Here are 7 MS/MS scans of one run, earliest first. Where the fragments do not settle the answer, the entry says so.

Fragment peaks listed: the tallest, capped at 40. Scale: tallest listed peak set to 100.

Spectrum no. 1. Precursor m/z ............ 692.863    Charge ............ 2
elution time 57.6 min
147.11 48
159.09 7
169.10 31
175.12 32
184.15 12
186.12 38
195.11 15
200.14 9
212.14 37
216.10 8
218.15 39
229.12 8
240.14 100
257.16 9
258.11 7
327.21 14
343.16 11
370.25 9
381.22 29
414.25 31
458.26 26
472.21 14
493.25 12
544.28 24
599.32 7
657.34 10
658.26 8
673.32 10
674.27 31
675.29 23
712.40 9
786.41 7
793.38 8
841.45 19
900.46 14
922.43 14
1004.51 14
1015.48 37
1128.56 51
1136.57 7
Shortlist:
1) AK(cam)IDNLEYYAK	leaning, 70%
2) (cam)-AKIDNLEYYAK	doubtful, 5%
The doubt is over which residue is modified.
Ions assigned (best match):
240.14 → b2-NH3
1128.56 → y9
147.11 → y1
218.15 → y2
1015.48 → y8
381.22 → y3
544.28 → y4
841.45 → b7
900.46 → y7
472.21 → int DNLE
1004.51 → b8
343.16 → int IDN
673.32 → y5
657.34 → y10++
200.14 → y2-H2O
712.40 → b6
370.25 → b3
257.16 → b2
229.12 → int ID
786.41 → y6
599.32 → b5

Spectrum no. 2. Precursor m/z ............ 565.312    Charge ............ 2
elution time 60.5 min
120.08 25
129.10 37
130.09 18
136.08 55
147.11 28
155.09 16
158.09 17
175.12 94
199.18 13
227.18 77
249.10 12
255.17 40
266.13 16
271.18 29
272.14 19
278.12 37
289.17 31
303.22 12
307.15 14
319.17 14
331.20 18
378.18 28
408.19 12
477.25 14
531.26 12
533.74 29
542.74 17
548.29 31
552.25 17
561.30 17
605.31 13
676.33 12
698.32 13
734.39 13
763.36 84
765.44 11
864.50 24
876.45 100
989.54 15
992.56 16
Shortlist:
1) HQVISYNLR	confident, 99%
Mods: none | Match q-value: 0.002
Ions assigned:
175.12 → y1
136.08 → Y immonium
548.29 → b5-NH3
271.18 → y2-NH3
864.50 → y7
158.09 → y1-NH3
266.13 → b2
992.56 → y8
249.10 → b2-NH3
765.44 → y6

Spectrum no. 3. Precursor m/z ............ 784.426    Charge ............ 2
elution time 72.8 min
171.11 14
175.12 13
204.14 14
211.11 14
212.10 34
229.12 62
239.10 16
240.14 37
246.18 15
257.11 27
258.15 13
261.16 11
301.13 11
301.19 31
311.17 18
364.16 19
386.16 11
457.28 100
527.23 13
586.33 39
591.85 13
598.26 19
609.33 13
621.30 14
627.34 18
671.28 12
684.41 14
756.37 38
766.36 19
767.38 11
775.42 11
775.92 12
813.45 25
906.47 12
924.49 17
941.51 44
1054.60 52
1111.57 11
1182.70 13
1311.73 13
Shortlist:
1) (ac)-DVEKLQENLPNVK	fairly confident, 85%
Mods: acetylation on the N-terminus | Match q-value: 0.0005 | Species: Bombyx mori
Ions assigned:
457.28 → y4
229.12 → a2
1054.60 → y9
941.51 → y8
240.14 → int EK-H2O
212.10 → int PN
257.11 → b2
813.45 → y7
627.34 → b5
311.17 → int PNV
924.49 → y8-NH3
239.10 → b2-H2O
246.18 → y2
684.41 → y6
1311.73 → y11
609.33 → b5-H2O
591.85 → y10++
258.15 → int EK
1182.70 → y10
775.92 → precursor-NH3++
386.16 → b3
1111.57 → b9
775.42 → precursor-H2O++

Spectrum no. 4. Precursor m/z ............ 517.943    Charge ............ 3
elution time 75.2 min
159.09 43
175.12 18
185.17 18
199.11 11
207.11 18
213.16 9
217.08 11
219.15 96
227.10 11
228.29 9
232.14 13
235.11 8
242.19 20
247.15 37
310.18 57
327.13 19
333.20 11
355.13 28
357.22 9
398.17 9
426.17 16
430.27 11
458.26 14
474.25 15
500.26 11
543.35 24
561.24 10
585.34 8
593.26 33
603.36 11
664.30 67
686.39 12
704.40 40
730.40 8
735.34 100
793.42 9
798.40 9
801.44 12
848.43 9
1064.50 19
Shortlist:
1) FVLKDTIAAN(-nh3)GEYK	leaning, 70%
Ions assigned:
735.34 → y7
219.15 → a2
664.30 → y6
310.18 → y2
704.40 → b6
247.15 → b2
593.26 → y5
355.13 → int AN(-nh3)GE
242.19 → int LK
1064.50 → y10
185.17 → int VL-CO
686.39 → b6-H2O
217.08 → int DT
603.36 → b5
848.43 → y8
357.22 → int LKD
213.16 → int VL
585.34 → b5-H2O

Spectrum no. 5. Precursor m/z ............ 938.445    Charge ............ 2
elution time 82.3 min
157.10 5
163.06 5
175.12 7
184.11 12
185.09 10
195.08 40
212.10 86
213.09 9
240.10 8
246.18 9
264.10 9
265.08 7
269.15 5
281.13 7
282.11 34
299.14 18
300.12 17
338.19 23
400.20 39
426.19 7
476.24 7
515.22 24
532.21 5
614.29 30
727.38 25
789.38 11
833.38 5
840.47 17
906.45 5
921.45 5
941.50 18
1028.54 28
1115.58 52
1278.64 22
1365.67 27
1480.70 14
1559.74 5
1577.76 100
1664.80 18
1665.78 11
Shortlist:
1) NPSPDSYSSTLIVDAD(-h2o)GR	fairly confident, 85%
Mods: dehydration on D16 | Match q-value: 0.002
Ions assigned:
1577.76 → y15
212.10 → b2
1115.58 → y11
195.08 → b2-NH3
400.20 → y4
282.11 → b3-NH3
614.29 → y6
1028.54 → y10
1365.67 → y13
727.38 → y7
515.22 → y5
1278.64 → y12
299.14 → b3
1664.80 → y16
941.50 → y9
840.47 → y8
300.12 → int SPD
1480.70 → y14
184.11 → a2
789.38 → y15++
185.09 → int PS
213.09 → int PD
175.12 → y1
281.13 → b3-H2O
157.10 → int PS-CO
1559.74 → y15-H2O

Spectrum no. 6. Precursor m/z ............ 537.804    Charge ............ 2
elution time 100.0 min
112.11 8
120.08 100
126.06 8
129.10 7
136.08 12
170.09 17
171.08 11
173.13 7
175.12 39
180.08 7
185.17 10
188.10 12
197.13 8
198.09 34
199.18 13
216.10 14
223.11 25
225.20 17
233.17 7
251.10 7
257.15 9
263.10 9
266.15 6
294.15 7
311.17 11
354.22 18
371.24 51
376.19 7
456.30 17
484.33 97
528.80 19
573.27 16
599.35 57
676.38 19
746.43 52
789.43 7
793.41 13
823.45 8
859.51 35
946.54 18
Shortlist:
1) QSLFDLPVR	confident, 99%
Mods: none | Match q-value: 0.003
Ions assigned:
120.08 → F immonium
484.33 → y4
599.35 → y5
746.43 → y6
371.24 → y3
175.12 → y1
859.51 → y7
198.09 → b2-H2O
528.80 → precursor-H2O++
354.22 → y3-NH3
946.54 → y8
573.27 → b5-H2O
216.10 → b2
188.10 → a2
311.17 → b3-H2O
263.10 → int FD
197.13 → int PV
376.19 → int LFD

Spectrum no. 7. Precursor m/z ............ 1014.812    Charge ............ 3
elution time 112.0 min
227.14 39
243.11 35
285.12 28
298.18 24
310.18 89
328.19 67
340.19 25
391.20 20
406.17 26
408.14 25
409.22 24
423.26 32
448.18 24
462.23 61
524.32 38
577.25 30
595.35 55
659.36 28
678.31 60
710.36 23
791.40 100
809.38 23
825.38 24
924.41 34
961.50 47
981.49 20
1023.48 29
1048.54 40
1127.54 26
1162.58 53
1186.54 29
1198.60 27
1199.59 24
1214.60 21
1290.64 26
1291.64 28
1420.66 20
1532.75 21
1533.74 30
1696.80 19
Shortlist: no peptide assigned

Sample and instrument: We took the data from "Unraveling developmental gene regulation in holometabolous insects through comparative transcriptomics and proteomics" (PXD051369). Taxon: Bombyx mori. Recorded for this sample: material: whole animal; time: egg, freshly laid (white); stage: egg. Proteolysis: trypsin. Data were collected with HCD fragmentation on Orbitrap Exploris 480.